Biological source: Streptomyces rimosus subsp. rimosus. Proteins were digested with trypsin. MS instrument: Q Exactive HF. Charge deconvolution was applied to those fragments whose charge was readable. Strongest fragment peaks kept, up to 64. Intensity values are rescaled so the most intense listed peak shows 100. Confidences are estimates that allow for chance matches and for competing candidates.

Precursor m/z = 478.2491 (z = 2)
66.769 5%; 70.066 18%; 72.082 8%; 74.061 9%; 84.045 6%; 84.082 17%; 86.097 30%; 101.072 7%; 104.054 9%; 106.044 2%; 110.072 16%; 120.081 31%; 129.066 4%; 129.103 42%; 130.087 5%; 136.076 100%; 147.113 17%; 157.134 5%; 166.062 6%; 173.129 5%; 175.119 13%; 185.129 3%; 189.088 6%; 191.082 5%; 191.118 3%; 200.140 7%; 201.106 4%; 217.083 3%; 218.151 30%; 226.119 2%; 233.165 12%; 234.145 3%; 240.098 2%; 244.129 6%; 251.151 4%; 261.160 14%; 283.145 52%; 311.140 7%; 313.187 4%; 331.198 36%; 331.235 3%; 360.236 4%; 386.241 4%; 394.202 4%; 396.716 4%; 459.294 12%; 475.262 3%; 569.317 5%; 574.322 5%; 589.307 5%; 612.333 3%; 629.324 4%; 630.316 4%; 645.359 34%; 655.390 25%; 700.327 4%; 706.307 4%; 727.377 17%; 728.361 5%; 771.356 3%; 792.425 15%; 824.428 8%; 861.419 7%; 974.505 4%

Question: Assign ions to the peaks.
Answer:
  70.066 Imm-P
  84.082 Imm-K-NH3
  120.081 Imm-F
  129.103 y1-H2O
  130.087 y1-NH3
  136.076 Imm-Y
  147.113 y1
  234.145 y2
  244.129 int DK
  283.145 a2
  311.140 b2
  313.187 y3-H2O
  331.198 y3
  396.716 y7²⁺
  459.294 y4
  574.322 y5
  645.359 y6
  792.425 y7

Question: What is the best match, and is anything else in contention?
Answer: YFADKPSK (prob. 0.99)

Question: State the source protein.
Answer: Cytochrome P450 107B1 (SRIMR7_06490, A0ABY3YUS8), residues 59 to 66.

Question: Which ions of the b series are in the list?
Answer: b2.

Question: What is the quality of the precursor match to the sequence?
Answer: Since the calculated m/z is 478.2478, the error works out to +2.7 ppm.

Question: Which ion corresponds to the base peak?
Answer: m/z 136.076 is labelled Imm-Y, which refers to the immonium ion of tyrosine.